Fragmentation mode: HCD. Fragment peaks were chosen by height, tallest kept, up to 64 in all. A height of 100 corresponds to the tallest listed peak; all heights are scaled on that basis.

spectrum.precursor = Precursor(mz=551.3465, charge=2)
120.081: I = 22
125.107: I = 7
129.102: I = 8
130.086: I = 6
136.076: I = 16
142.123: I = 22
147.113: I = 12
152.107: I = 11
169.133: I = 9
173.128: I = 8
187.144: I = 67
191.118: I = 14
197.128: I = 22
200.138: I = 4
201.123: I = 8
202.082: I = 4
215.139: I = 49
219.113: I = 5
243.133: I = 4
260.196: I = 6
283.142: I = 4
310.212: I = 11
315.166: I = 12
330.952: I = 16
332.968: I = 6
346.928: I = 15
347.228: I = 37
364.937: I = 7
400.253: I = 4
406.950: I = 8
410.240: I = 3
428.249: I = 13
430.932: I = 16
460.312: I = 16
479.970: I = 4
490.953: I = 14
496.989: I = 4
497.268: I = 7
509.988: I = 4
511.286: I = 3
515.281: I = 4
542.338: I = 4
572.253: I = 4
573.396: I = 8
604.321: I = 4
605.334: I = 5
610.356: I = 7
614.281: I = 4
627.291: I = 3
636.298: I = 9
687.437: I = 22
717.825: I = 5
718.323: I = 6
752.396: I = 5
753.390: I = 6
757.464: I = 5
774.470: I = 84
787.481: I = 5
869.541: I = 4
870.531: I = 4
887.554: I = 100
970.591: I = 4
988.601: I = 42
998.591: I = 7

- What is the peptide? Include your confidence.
  LTLSNLISLK (99%)

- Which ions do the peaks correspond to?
  129.102: y1-H2O | 130.086: y1-NH3 | 147.113: y1 | 173.128: int(LS-CO) | 187.144: a2 | 197.128: b2-H2O | 201.123: int(LS) | 202.082: int(SN) | 215.139: b2 | 260.196: y2 | 310.212: b3-H2O | 315.166: int(LSN) | 347.228: y3 | 428.249: int(LSNL) | 460.312: y4 | 511.286: b5-H2O | 542.338: precursor-H2O++ | 573.396: y5 | 687.437: y6 | 774.470: y7 | 869.541: y8-H2O | 870.531: y8-NH3 | 887.554: y8 | 970.591: y9-H2O | 988.601: y9

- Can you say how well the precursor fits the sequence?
  A theoretical m/z of 551.3475 puts the error at -1.9 ppm.